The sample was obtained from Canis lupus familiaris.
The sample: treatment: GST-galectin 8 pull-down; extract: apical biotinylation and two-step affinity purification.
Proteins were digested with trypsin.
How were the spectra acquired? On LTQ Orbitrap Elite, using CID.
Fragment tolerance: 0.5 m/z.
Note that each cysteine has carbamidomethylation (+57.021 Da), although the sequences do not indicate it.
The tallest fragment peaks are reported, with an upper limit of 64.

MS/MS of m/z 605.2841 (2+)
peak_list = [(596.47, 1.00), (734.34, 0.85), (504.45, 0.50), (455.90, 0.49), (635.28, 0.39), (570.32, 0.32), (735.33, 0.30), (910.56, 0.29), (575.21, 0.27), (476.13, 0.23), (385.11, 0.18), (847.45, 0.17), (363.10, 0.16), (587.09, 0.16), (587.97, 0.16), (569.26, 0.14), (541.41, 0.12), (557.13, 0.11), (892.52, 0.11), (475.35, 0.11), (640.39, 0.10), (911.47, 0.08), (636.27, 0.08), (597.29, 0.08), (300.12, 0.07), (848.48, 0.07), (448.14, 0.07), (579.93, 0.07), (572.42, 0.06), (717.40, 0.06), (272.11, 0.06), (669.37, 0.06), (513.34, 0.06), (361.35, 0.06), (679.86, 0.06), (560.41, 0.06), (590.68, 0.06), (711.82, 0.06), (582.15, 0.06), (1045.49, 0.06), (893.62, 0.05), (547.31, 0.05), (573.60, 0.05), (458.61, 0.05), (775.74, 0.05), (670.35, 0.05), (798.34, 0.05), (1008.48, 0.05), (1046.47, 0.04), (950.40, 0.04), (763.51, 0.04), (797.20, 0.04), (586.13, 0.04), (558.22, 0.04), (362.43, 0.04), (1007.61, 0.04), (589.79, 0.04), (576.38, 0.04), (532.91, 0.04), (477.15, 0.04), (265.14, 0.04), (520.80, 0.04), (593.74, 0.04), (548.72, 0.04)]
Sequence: SDCIVCNTLK
Probability: 0.99
PTMs: only the fixed ones; Elemental formula: C48H84N14O18S2; Precursor mass error: +0.6 ppm; Cleavages seen: 7 of 9; Observed mass: 1208.554 Da; Termini: one end was not made by the enzyme
What each peak is: [(361.35, "y3"), (475.35, "y4"), (635.28, "y5"), (734.34, "y6"), (847.45, "y7"), (1007.61, "y8"), (504.45, "y8²⁺"), (363.10, "b3"), (476.13, "b4"), (575.21, "b5"), (950.40, "b8"), (557.13, "b5-H2O"), (1045.49, "b9-H2O"), (448.14, "a4"), (596.47, "prec-H2O²⁺"), (477.15, "b4 13C"), (558.22, "b5-H2O 13C"), (576.38, "b5 13C"), (636.27, "y5 13C"), (848.48, "y7 13C")]